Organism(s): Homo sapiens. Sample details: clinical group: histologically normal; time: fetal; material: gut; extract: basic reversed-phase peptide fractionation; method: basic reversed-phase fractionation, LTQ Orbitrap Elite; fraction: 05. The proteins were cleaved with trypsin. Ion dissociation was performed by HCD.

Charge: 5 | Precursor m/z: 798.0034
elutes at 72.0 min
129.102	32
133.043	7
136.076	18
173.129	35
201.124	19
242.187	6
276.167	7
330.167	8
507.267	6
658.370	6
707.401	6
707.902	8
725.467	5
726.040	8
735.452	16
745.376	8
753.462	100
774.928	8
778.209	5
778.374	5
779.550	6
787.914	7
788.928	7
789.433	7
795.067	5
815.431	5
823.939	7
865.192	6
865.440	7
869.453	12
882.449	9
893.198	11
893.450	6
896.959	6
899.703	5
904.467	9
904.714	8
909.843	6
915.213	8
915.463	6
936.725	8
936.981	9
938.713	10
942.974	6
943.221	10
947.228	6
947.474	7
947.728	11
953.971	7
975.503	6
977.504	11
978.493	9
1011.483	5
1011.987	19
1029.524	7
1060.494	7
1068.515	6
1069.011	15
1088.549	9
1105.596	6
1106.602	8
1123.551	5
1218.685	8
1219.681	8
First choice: TLKKEDIQKETVYC[Carbamidomethyl]LNDDDETEVLKEDIIQGFR as its M+1 isotope
How sure: fairly confident, 85%
Alternatives: nothing close
PTMs: carbamidomethylation on C14; Calculated monoisotopic mass: 3983.9674 Da; Matched intensity: 23%; Protein: X-ray repair cross-complementing protein 5 (XRCC5, P13010); Position in protein: 283-315; Observed mass: 3984.981 Da (M+1 peak); Order taken from the database: T1-V12, C14-L15, D18-V23, E26-I29, Q30-R33
Marked peaks:
- 507.267: y(4)
- 977.504: y(8)
- 1105.596: y(9) +K
- 1218.685: y(10) +L
- 953.971: y(16)(2+)
- 1011.483: y(17)(2+) +D
- 1068.515: y(18)(2+) +N
- 707.401: b(12)(2+)
- 788.928: b(13)(2+) +Y
- 133.043: imm. C(cam)
- 136.076: imm. Y
- 707.902: b(12)(2+) iso1
- 789.433: b(13)(2+) iso1
- 1011.987: y(17)(2+) iso1
- 1069.011: y(18)(2+) iso1
- 1106.602: y(9) iso1
- 1219.681: y(10) iso1